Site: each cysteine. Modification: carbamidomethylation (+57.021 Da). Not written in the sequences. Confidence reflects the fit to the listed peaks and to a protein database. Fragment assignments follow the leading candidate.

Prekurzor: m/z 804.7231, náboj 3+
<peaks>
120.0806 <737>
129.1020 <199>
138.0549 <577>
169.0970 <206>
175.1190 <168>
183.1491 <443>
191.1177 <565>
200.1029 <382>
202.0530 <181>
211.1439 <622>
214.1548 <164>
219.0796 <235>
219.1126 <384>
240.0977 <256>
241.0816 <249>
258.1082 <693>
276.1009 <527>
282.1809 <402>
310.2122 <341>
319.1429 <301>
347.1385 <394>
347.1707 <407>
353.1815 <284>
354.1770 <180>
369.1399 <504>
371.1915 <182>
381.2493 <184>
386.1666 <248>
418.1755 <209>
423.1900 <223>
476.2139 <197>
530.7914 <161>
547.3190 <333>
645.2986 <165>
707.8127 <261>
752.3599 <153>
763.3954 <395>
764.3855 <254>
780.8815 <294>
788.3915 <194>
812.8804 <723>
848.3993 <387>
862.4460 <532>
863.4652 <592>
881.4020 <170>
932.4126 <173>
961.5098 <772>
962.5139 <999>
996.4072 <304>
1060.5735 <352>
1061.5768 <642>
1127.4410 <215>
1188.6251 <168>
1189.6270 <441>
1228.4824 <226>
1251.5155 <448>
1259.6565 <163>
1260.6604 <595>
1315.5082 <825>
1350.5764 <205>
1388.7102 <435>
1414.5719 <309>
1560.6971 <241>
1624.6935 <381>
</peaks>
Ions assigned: 423.1900: y3 | 752.3599: y6 | 881.4020: y7 | 707.8127: y12++ | 812.8804: y14++ | 848.3993: y15++ | 219.1126: b2 | 347.1707: b3 | 476.2139: b4 | 788.3915: b7 | 129.1020: y1-H2O | 780.8815: y14-CH4SO++ | 191.1177: a2 | 120.0806: Imm-F
Putative IDs: {"FAQEQIAPLVSTMDENSKM(ox)EK": 0.90}
Molecular formula: C102H166N26O37S2 | Monoisotopic mass: 2411.1349 Da | Precursor mass error: +5.2 ppm | Protein match: Short/branched chain specific acyl-CoA dehydrogenase, mitochondrial (ACADSB, P45954) | Species: Homo sapiens | Neutral mass: 2411.147 Da | Residues the ladder does not order: F1-A2, Q5-I6, P8-L9, V10-D14, N16-K18, M19-K21

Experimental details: Source species: Homo sapiens. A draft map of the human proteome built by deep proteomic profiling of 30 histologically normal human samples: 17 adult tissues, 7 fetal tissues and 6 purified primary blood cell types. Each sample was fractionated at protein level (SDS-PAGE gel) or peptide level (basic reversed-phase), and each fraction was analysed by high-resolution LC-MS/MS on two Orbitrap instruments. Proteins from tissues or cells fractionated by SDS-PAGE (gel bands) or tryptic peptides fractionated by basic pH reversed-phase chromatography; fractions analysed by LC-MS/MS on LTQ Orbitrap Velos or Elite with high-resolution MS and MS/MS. Sample conditions: clinical group: histologically normal; time: fetal; material: liver; extract: basic reversed-phase peptide fractionation; method: basic reversed-phase fractionation, LTQ Orbitrap Elite; fraction: 17. The proteins underwent trypsin digestion. Fragmentation = HCD.